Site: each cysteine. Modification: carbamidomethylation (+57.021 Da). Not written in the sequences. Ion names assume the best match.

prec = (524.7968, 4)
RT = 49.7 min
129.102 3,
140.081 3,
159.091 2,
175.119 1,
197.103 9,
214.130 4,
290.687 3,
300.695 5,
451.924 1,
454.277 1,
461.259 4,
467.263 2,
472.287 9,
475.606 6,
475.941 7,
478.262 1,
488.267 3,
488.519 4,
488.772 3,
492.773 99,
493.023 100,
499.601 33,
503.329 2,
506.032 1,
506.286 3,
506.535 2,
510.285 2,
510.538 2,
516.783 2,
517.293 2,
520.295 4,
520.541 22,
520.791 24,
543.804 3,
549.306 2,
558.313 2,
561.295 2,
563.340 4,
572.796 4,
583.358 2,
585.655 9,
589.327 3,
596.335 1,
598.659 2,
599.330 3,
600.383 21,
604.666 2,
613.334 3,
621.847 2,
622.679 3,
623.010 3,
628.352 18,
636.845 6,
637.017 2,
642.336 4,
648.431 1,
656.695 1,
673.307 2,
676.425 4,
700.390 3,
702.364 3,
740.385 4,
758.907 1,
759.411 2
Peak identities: 129.102 is y1-H2O, 159.091 is immonium W, 197.103 is b2-NH3, 214.130 is b2, 290.687 is b5++, 300.695 is y5++, 454.277 is internal PSLR, 461.259 is b11+++, 499.601 is b12+++, 503.329 is y4, 510.538 is y16++++, 520.295 is prec-H2O++++, 520.541 is prec-NH3++++, 520.791 is prec-NH3++++ 13C, 543.804 is y9++, 549.306 is b9++, 563.340 is b5-NH3, 583.358 is y5-NH3, 598.659 is b15+++, 600.383 is y5, 613.334 is b10++, 628.352 is y15+++, 636.845 is y10++, 676.425 is b6-NH3, 702.364 is y11++, 740.385 is b12-NH3++, 758.907 is y12++, 759.411 is y12++ 13C
Sequences that fit:
- GRPIRIMWSQRDPSLRK: 0.99
PTMs: none; Molecular formula: C91H154N32O23S; Monoisotopic mass: 2095.1585 Da; Mass error: -0.2 ppm; Bonds covered: 12 of 16; Protein match: Polyadenylate-binding protein (LOC113496349, A0A7E5VT50); Position in protein: 79-95; Species: Trichoplusia ni; Stretches of unproven order: P3-R5, S14-L15, R16-K17

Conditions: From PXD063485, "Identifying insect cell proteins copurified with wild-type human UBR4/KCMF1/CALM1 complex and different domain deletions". Derived from Trichoplusia ni. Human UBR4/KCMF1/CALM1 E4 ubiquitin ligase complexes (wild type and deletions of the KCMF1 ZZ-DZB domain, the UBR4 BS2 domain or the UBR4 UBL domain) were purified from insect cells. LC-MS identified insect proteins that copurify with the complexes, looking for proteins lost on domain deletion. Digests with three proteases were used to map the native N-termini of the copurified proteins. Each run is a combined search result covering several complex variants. The proteins underwent trypsin digestion. Fragmentation: HCD; instrument: Orbitrap Exploris 480.